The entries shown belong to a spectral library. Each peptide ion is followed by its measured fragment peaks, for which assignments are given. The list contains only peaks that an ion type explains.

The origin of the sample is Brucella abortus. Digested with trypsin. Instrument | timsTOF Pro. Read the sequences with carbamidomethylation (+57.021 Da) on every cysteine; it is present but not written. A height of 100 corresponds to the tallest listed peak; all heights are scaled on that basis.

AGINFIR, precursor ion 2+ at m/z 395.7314
(271.176 7) (y2-NH3+)
(375.205 8) (internal INF)
(435.272 5) (y3+)
(532.295 31) (y4-NH3+)
(549.316 100) (y4+)
(662.404 20) (y5+)
(702.403 10) (y6-NH3+)
(719.425 44) (y6+)
Chance of being right: 98%